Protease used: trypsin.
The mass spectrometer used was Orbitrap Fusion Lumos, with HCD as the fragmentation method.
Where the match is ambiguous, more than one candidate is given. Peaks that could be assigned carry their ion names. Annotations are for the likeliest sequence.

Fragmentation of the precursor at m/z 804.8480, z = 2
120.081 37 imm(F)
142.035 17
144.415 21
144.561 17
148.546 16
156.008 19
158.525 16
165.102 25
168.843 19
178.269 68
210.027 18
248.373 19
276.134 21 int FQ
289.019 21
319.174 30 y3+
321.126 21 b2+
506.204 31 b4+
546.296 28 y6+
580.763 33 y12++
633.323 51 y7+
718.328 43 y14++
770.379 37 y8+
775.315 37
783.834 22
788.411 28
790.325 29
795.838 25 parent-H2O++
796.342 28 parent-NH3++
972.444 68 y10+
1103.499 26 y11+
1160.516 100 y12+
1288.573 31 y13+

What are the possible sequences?
(ac)-MFQGMDSHSGGLGSR (99%)

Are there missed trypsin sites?
There are none.

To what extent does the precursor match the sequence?
Against the calculated m/z of 804.8483, the error is -0.4 ppm.

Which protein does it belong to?
RIKEN cDNA 1700049L16 gene (1700049L16Rik, Q8BW07), residues 1 to 15.

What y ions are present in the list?
y3, y6, y7, y8, y10, y11, y12, y13 and y14.